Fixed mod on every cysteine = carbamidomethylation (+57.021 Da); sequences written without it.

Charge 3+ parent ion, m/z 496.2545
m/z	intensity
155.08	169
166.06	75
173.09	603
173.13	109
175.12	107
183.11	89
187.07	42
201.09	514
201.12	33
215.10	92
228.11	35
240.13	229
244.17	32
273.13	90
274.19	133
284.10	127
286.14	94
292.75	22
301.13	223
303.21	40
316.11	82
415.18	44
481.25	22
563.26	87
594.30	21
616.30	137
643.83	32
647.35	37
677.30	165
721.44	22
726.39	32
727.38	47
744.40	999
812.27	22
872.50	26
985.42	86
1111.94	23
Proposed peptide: AEVDAEKPGATDRK
Conf.: high, 99%
Molecular formula: C61H103N19O24
Calculated monoisotopic mass: 1485.7423 Da
Precursor mass error: -0.4 ppm
Explained intensity: 61%
Backbone bonds with an ion: 7 of 13
Residues the ladder does not order: A1-E2, A5-E6, G9-D12, R13-K14
Fragment ions:
| m/z | ion |
|---|---|
| 155.08 | internal PG |
| 173.09 | a2 |
| 187.07 | internal DA |
| 201.09 | b2 |
| 215.10 | internal VD |
| 286.14 | internal VDA |
| 303.21 | y2 |
| 316.11 | internal DAE |
| 415.18 | b4 |
| 594.30 | y11(2+) |
| 643.83 | y12(2+) |
| 647.35 | y6 |
| 726.39 | y7-H2O |
| 727.38 | y7-NH3 |
| 744.40 | y7 |
| 872.50 | y8 |

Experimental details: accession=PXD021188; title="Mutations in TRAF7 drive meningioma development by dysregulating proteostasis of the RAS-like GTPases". Source species: Homo sapiens. Experimental condition: material: primary meningeal cells; extract: tryptic digest, total proteome. The proteins were cleaved with trypsin. These spectra were measured on Q Exactive HF.